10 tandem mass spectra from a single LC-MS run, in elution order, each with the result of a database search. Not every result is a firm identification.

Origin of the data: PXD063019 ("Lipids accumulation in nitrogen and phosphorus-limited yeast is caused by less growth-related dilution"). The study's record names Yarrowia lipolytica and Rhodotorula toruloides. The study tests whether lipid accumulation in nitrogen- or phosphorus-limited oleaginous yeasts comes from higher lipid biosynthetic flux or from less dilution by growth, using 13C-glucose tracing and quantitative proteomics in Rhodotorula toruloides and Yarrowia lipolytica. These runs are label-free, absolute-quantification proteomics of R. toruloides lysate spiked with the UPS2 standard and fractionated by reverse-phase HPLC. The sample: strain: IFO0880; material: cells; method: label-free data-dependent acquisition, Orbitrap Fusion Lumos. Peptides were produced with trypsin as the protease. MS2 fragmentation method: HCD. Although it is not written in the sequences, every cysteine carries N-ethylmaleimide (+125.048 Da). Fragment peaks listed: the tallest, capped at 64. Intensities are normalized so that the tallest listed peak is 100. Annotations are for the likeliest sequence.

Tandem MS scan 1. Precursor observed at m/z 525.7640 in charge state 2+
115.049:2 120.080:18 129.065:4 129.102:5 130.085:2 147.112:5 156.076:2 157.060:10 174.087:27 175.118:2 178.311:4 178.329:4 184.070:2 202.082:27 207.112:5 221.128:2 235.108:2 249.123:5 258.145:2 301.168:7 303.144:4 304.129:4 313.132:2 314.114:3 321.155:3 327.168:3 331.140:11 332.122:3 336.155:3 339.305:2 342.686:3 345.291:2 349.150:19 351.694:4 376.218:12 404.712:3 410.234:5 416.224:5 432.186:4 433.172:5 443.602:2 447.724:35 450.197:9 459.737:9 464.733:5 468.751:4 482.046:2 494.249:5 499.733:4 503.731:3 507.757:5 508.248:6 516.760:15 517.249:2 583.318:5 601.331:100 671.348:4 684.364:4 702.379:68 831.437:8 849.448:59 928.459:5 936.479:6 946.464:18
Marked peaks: y1 +K 147.112, y3 +TQ 376.218, y5 +PQ 601.331, y5++ 301.168, y6 +T 702.379, y6++ 351.694, y7 +F 849.448, y8 +S 936.479, b2 +NS 202.082, b3 +F 349.150, b4 +T 450.197, y1-H2O 129.102, y1-NH3 130.085, y2-NH3 258.145, y5-H2O 583.318, y6-H2O 684.364, y6-H2O++ 342.686, y7-H2O 831.437, y7-H2O++ 416.224, y8-H2O++ 459.737, b2-H2O 184.070, b3-H2O 331.140, b3-NH3 332.122, b4-H2O 432.186, b4-NH3 433.172, a2 174.087, a3 321.155, parent-H2O++ 516.760, parent-NH3++ 517.249, internal-SF-CO 207.112, internal-FT-CO 221.128, internal-SF 235.108, internal-FT 249.123, internal-TPQ 327.168, internal-SFT 336.155, imm. F 120.080
Candidate: NSFTPQTQK, probability 0.99
Explained intensity: 76%
Precursor neutral mass: 1049.513 Da

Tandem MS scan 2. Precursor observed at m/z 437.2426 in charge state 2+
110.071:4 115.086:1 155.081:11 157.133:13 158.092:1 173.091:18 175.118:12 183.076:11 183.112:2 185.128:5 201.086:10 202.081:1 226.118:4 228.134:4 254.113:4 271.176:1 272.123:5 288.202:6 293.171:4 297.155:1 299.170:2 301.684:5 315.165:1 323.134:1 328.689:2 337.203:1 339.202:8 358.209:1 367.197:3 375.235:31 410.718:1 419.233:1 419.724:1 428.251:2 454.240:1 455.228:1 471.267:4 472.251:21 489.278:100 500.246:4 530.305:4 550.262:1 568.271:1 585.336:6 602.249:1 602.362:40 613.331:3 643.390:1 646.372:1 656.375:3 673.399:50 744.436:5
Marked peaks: y1 +R 175.118, y2 +I 288.202, y3 +S 375.235, y4 +N 489.278, y5 +L 602.362, y5++ 301.684, y6 +A 673.399, y6++ 337.203, y7 +A 744.436, b2 +EA 201.086, b3 +A 272.123, y1-NH3 158.092, y2-NH3 271.176, y3-NH3 358.209, y4-H2O 471.267, y4-NH3 472.251, y5-NH3 585.336, y5-NH3++ 293.171, y6-NH3 656.375, y6-NH3++ 328.689, b2-H2O 183.076, b3-H2O 254.113, b4-H2O 367.197, b6-H2O 568.271, a2 173.091, internal-AL-CO 157.133, internal-AL 185.128, internal-NS 202.081, internal-LN 228.134, internal-LNS-H2O 297.155, internal-ALN 299.170, internal-LNS 315.165, internal-LNSI 428.251
Candidate: EAALNSIR, probability 0.99
Explained intensity: 88%
Precursor neutral mass: 872.471 Da

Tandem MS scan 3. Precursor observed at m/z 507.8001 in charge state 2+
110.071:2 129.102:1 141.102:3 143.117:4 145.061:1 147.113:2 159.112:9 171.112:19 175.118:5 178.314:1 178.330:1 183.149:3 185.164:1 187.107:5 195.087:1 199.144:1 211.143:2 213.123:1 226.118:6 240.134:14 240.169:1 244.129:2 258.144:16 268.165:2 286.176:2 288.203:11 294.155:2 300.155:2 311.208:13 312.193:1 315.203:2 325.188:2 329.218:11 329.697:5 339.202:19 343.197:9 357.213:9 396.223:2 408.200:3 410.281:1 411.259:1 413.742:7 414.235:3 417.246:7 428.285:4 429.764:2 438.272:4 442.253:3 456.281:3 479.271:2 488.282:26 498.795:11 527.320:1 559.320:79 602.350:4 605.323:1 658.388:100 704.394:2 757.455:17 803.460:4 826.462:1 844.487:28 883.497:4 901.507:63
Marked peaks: y1 +R 175.118, y2 +L 288.203, y3 +E 417.246, y4 +A 488.282, y5 +A 559.320, y6 +V 658.388, y6++ 329.697, y7 +V 757.455, y8 +S 844.487, y9 +G 901.507, b2 +IG 171.112, b3 +S 258.144, b4 +V 357.213, b5 +V 456.281, b6 +A 527.320, y8-H2O++ 413.742, y8-NH3++ 414.235, y9-H2O 883.497, y9-H2O++ 442.253, b3-H2O 240.134, b4-H2O 339.202, b5-H2O 438.272, a2 143.117, a4 329.218, a5 428.285, parent-H2O++ 498.795, internal-GS 145.061, internal-SV-CO 159.112, internal-SV 187.107, internal-VV 199.144, internal-GSV-H2O 226.118, internal-GSV 244.129, internal-SVV-H2O 268.165, internal-SVV 286.176, internal-GSVV 343.197
Candidate: IGSVVAAELR, probability 0.99
Explained intensity: 89%
Precursor neutral mass: 1013.586 Da

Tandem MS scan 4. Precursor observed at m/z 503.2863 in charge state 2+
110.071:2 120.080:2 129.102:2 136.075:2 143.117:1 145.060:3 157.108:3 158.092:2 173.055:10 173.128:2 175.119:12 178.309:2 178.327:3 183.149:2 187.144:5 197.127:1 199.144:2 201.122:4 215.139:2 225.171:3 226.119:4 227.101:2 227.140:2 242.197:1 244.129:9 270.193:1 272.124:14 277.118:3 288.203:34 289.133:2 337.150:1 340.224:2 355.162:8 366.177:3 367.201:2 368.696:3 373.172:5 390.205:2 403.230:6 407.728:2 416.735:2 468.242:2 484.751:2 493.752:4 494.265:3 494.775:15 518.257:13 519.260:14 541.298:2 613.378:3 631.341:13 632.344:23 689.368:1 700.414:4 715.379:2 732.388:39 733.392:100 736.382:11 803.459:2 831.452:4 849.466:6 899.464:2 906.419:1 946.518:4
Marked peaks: y1 +R 175.119, y6 736.382, y6++ 368.696, y7 +L 849.466, b2 +RL 270.193, b5 +PVF 613.378, b6 +S 700.414, b7 +M 831.452, y1-H2O 157.108, y1-NH3 158.092, y2-NH3 289.133, a2 242.197, a7 803.459, parent-NH3++ 494.775, imm. F 120.080
Candidate: RLPVFSMR, probability 0.90
Explained intensity: 16%
Precursor neutral mass: 1004.558 Da
Likely also present: DGVTLDDIR, 2+, precursor 502.26. Ions: b2 173.055, b3 272.124, y2 288.203, b4 373.172, y3 403.230, y4 518.257, y5 631.341, y6 732.388

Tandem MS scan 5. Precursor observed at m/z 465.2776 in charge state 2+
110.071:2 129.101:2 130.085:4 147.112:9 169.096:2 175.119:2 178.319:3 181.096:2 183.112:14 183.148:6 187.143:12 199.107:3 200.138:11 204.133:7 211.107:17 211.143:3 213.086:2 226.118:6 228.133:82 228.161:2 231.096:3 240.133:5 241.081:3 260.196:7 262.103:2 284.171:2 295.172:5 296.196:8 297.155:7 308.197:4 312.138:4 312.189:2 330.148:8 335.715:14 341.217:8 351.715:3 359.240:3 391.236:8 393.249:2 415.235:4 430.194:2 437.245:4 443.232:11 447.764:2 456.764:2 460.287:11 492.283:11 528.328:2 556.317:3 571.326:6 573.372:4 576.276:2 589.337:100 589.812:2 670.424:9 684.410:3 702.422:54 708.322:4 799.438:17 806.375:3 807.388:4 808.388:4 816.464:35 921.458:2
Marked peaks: y1 +K 147.112, y2 +L 260.196, y3 +M 391.236, y4 +T 492.283, y5 +P 589.337, y5++ 295.172, y6 +L 702.422, y6++ 351.715, y7 +N 816.464, b2 +LN 228.133, b3 +L 341.217, y1-H2O 129.101, y1-NH3 130.085, y5-H2O 571.326, y6-H2O 684.410, y7-NH3 799.438, b2-NH3 211.107, a2 200.138, parent-NH3++ 456.764, internal-PT-H2O 181.096, internal-LP-CO 183.148, internal-PT 199.107, internal-LP 211.143, internal-PTM-H2O 312.138, internal-LPT 312.189, internal-PTM 330.148, internal-LPTM 443.232
Candidate: LNLPTMLK, probability 0.99
Explained intensity: 72%
Precursor neutral mass: 928.541 Da

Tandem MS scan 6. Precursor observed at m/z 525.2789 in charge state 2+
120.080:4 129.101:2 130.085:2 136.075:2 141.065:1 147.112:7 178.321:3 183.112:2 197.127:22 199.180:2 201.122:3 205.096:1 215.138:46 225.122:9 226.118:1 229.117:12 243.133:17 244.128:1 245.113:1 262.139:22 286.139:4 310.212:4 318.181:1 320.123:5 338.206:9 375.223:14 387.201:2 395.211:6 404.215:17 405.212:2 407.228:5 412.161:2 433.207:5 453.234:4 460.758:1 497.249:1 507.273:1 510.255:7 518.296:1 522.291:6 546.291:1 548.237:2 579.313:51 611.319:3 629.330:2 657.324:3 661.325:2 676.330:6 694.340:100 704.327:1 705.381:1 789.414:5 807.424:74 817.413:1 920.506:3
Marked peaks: y1 +K 147.112, y2 +D 262.139, y3 +I 375.223, y4 +F 522.291, y5 +G 579.313, y6 +D 694.340, y7 +L 807.424, y7++ 404.215, y8 +L 920.506, y8++ 460.758, b2 +EL 243.133, y1-H2O 129.101, y1-NH3 130.085, y2-H2O 244.128, y2-NH3 245.113, y6-H2O 676.330, y7-H2O 789.414, y7-H2O++ 395.211, b2-H2O 225.122, b3-H2O 338.206, b4-H2O 453.234, b5-H2O 510.255, b6-H2O 657.324, a2 215.138, internal-LD-CO 201.122, internal-GF 205.096, internal-LD 229.117, internal-LDG 286.139, internal-GFI 318.181, internal-DGF 320.123, internal-LDGF 433.207, imm. F 120.080
Candidate: ELLDGFIDK, probability 0.99
Explained intensity: 87%
Precursor neutral mass: 1048.543 Da

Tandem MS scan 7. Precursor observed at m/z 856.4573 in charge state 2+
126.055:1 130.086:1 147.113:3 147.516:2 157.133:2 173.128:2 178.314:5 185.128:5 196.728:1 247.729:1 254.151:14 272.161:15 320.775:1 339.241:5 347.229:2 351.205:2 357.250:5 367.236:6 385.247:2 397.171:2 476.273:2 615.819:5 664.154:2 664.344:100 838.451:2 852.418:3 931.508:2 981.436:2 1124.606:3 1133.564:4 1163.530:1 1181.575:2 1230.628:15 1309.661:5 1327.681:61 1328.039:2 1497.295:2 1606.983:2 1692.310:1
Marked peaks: y1 +K 147.113, y3 +SL 347.229, y4 +E 476.273, y8 931.508, y10 +SD 1133.564, y11 +P 1230.628, y11++ 615.819, y12 +P 1327.681, y12++ 664.344, b2 +LA 185.128, b3 +S 272.161, b4 +L 385.247, y1-NH3 130.086, y12-H2O 1309.661, b3-H2O 254.151, b4-H2O 367.236, a2 157.133, a4 357.250, internal-PPSD 397.171
Candidate: LASLPPSDQDLVESLK, probability 0.75; alternatively IASLPPSDQDLVESLK, probability 0.20
Leucine and isoleucine cannot be told apart here.
Precursor neutral mass: 1710.900 Da

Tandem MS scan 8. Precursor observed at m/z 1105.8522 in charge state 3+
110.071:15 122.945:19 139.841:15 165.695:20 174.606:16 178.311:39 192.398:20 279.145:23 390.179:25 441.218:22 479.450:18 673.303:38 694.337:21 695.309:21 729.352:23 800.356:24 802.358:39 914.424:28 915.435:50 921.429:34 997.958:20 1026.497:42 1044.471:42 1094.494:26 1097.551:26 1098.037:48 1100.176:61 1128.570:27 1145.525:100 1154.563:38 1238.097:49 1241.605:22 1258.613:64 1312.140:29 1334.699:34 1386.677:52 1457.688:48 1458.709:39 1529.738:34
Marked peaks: y3 +HER 441.218, y5 +TM 673.303, y6 +E 802.358, y7 +L 915.435, y8 +E 1044.471, y9 +T 1145.525, y10 +L 1258.613, y11 +Q 1386.677, y12 +A 1457.688, y12++ 729.352, b6 695.309, b9 +FAL 1026.497, b10 +Q 1154.563, b14++ 800.356, y10-NH3 1241.605, y16-H2O++ 914.424, b17-NH3++ 921.429, parent-NH3+++ 1100.176, imm. H 110.071
Candidate: ELEDAHFALQSTQESTAAQLTELETMHER, probability 0.90
Explained intensity: 58%
Precursor neutral mass: 3314.535 Da

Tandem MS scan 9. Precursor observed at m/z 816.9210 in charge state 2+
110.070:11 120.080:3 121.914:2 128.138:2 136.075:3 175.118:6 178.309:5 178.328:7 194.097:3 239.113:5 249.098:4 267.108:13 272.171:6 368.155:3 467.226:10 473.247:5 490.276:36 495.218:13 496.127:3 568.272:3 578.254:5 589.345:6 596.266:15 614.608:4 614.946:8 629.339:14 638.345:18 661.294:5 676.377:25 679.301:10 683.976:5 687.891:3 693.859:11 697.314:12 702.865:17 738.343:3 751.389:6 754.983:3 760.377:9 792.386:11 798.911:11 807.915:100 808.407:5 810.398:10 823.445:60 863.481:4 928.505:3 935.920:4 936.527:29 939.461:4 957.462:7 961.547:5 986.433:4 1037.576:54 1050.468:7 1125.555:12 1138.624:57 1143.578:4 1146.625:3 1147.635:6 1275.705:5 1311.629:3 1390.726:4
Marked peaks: y1 +R 175.118, y4 +PFA 490.276, y5 +V 589.345, y6 +S 676.377, y7 +F 823.445, y8 +I 936.527, y9 +T 1037.576, y10 +T 1138.624, y11++ +H 638.345, y12++ +E 702.865, y13++ +D 760.377, b4 495.218, b5 +T 596.266, b6 +T 697.314, b7 +I 810.398, b8 +F 957.462, y4-NH3 473.247, y11-H2O++ 629.339, y12-H2O++ 693.859, b5-H2O 578.254, b6-H2O 679.301, b7-H2O 792.386, b8-H2O 939.461, b10-H2O 1125.555, a4 467.226, a5 568.272, parent-H2O++ 807.915, parent-NH3++ 808.407, internal-HT 239.113, internal-EH-H2O 249.098, internal-EH 267.108, internal-EHT 368.155, imm. H 110.070, imm. F 120.080
Candidate: LDEHTTIFSVPFAR, probability 0.99
Explained intensity: 82%
Precursor neutral mass: 1631.827 Da

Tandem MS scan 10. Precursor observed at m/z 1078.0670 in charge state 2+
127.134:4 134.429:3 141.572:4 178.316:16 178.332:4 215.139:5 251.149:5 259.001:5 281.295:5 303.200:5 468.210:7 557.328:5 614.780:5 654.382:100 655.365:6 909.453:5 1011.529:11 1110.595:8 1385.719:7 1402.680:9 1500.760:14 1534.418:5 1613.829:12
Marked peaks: y5 557.328, y6 +P 654.382, y9 +EEV 1011.529, y10 +V 1110.595, y12 +FQ 1385.719, y13 +D 1500.760, y14 +L 1613.829, b2 +TL 215.139, b6 655.365, b12 1402.680
Candidate: TLAQQLDFQVEEVPPAELK, probability 0.99
Explained intensity: 71%
Precursor neutral mass: 2154.119 Da